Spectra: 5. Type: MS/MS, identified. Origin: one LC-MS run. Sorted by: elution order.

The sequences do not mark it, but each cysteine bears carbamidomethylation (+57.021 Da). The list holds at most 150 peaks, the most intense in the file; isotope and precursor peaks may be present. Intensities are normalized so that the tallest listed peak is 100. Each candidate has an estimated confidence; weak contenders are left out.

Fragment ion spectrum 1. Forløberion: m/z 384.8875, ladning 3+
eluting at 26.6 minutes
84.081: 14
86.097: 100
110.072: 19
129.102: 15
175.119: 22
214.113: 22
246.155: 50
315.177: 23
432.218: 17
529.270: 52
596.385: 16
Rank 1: TGRIPVPGEAR - confident, 99%
Precursor neutral mass: 1151.641 Da
Annotation:
175.12 y1
246.16 y2
432.22 y4
529.27 y5
315.18 b3
86.10 imm. L/I

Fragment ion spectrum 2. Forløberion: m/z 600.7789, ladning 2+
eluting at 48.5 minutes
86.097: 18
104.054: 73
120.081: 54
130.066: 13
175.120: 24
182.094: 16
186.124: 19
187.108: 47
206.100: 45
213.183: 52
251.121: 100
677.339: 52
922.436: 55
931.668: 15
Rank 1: MFSSAPNSFGR - fairly confident, 90%
Precursor neutral mass: 1199.543 Da
Annotation:
175.12 y1
677.34 y6
922.44 y9
251.12 a2
104.05 imm. M
120.08 imm. F

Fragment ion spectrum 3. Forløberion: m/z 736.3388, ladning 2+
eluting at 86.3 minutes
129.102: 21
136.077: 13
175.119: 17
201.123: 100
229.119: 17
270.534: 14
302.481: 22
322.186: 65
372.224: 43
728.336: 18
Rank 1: DIDADTLGAYDFR - fairly confident, 90%
Precursor neutral mass: 1470.663 Da
Annotation:
175.12 y1
322.19 y2
728.34 y6
229.12 b2
201.12 a2
136.08 imm. Y

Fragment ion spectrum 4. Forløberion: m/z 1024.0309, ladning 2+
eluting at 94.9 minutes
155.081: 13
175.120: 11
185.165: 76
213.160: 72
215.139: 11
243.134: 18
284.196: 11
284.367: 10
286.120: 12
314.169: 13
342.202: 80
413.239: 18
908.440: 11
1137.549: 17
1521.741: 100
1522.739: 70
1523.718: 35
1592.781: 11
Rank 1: VIEIAPGMVQTEEFTLNR - fairly confident, 90%
Precursor neutral mass: 2046.047 Da
Annotation:
175.12 y1
908.44 y7
1137.55 y9
1521.74 y13
1592.78 y14
213.16 b2
342.20 b3
185.17 a2
155.08 internal PG
215.14 internal TL
243.13 internal IE
314.17 internal EIA
1522.74 y13 isotope

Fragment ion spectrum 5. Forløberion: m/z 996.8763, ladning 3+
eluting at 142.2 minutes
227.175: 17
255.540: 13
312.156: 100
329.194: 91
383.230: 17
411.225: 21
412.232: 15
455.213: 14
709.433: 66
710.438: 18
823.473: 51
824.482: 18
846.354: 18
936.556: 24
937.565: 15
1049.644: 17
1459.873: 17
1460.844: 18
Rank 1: ILPIEDM[+15.9949]PFLADGTPVDVILNPLGIPGR - fairly confident, 90%
Precursor neutral mass: 2987.607 Da
Annotation:
329.19 y3
709.43 y7
823.47 y8
936.56 y9
1049.64 y10
1459.87 y14
227.18 b2
312.16 internal PVD
411.23 internal PVDV
455.21 internal PIED
710.44 y7 isotope
824.48 y8 isotope
937.57 y9 isotope

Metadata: In terms of species, the sample is from Microbacterium sp. LEw-1055. Shotgun proteomics of the bacterium Microbacterium lemovicicum Viu22 exposed to 10 µM uranyl nitrate versus an untreated control, sampled at 30 min, 4 h and 24 h. Proteins were identified against a database derived from the strain's complete genome. Recorded for this sample: strain: Viu22. The digesting enzyme was trypsin. Data acquired on Q Exactive HF.